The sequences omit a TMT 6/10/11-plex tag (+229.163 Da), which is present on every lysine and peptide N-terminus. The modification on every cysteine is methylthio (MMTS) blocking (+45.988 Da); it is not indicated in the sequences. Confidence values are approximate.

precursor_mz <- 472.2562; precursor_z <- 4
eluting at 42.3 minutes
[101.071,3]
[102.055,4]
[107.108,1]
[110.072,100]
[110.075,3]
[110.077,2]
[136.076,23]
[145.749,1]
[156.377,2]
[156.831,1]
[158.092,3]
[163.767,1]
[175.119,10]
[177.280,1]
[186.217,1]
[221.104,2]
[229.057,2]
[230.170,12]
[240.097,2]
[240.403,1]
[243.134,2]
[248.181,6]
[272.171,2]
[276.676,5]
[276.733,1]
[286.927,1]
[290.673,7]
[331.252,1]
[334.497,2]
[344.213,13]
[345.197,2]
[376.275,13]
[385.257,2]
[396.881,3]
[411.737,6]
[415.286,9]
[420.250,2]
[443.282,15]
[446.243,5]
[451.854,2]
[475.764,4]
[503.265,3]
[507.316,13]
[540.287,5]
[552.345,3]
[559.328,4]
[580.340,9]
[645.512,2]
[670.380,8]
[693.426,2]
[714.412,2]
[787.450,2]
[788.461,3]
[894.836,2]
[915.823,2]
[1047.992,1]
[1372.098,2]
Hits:
  NVHLEQEHYMK (prob. 0.99)
Formula: C78[13C]8H134N20[15N]2O23S | Calculated mass: 1884.9922 Da | Source protein: Endoplasmic reticulum aminopeptidase 1 (ERAP1, G1STW2) | Protein's organism: Oryctolagus cuniculus | Precursor neutral mass: 1884.996 Da
Identified fragments:
imm Q	101.071
imm E	102.055
imm H	110.072
imm Y	136.076
cleaved tag	230.170
internal-LE	243.134
b3(2+)	290.673
b1	344.213
y1	376.275
b5(2+)	411.737
a2	415.286
b2	443.282
b6(2+)	475.764
y2	507.316
b7(2+)	540.287
a3	552.345
b3	580.340
y3	670.380
b4	693.426

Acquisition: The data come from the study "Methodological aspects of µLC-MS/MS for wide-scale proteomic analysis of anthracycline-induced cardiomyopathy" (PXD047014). Sample organism: Oryctolagus cuniculus. Sample details: strain: New Zealand White; material: left ventricular myocardium; tmt channels: daunorubicin-treated and saline control, 3 animals each. Enzyme used for proteolysis: trypsin. Acquisition details: instrument Q Exactive, fragmentation HCD.